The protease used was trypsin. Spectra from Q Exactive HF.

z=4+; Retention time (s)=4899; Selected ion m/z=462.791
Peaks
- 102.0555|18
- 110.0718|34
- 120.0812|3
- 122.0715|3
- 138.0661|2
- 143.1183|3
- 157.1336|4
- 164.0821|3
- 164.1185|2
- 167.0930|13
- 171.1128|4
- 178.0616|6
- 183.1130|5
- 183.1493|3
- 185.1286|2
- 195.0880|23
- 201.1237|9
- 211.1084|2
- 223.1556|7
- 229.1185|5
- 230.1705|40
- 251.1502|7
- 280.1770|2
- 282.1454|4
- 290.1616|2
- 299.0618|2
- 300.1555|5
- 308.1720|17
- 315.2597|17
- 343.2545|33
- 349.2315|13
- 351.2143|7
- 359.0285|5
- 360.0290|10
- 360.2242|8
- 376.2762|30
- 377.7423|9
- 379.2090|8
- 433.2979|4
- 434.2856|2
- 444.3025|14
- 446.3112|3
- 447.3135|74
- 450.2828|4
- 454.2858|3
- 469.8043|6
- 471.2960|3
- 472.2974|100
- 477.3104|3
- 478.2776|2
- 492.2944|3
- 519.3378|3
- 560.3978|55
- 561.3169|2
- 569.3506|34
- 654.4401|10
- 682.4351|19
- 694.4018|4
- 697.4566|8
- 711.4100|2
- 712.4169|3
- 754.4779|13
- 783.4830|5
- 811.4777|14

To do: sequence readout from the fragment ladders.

Charge 4+ and m/z 462.791 put the neutral mass of the precursor at 1847.135 Da.

Reading the y ions from the C-terminus, with water plus a proton (19.018) as the start:
y1 376.2762: +357.2584 = K(+229.16)
y2 447.3135: +71.0373 = A
y3 560.3978: +113.0843 = L/I
y4 697.4566: +137.0588 = H
y5 754.4779: +57.0213 = G
Beyond the last y ion, up to the whole peptide (MH+): 1093.66 = a stretch that the mass alone does not identify

Stepping through the b ions from the N-terminus, beginning from a proton (1.007):
b1 343.2545: +342.2472 = L/I with the terminal +229.16
b2 472.2974: +129.0429 = E
b3 569.3506: +97.0532 = P
b4 682.4351: +113.0845 = L/I
b5 811.4777: +129.0426 = E

Given the precursor mass, the b ion at 811.4777 and the y ion at 754.4779 break bonds that are 283.19 apart: a stretch that the mass alone does not identify

Sequence with mass gaps: [+229.1629]-LEPLE<283.19>GHLAK[+229.1629]. Read L as L or I.

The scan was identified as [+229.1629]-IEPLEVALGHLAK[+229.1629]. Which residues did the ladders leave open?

VAL weighs 283.190, for the gap of 283.19.
Whole peptide: calculated 1847.129 Da, measured 1847.135.

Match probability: 0.99
Assignments:
  102.0555 E immonium
  110.0718 H immonium
  143.1183 internal VA-CO
  157.1336 internal AL-CO
  167.0930 internal GH-CO
  171.1128 internal VA
  185.1286 internal AL
  195.0880 internal GH
  201.1237 internal EV-CO
  211.1084 internal EV-H2O
  223.1556 internal HL-CO
  229.1185 internal EV
  230.1705 cleaved tag
  251.1502 internal HL
  282.1454 internal EVA-H2O
  300.1555 internal EVA
  308.1720 internal LGH
  315.2597 a1+
  343.2545 b1+
  349.2315 y4++
  376.2762 y1+
  377.7423 y5++
  379.2090 internal ALGH
  434.2856 y6++
  444.3025 a2+
  447.3135 y2+
  454.2858 b2-H2O+
  469.8043 y7++
  472.2974 b2+
  519.3378 y8++
  560.3978 y3+
  569.3506 b3+
  654.4401 a4+
  682.4351 b4+
  697.4566 y4+
  754.4779 y5+
  783.4830 a5+
  811.4777 b5+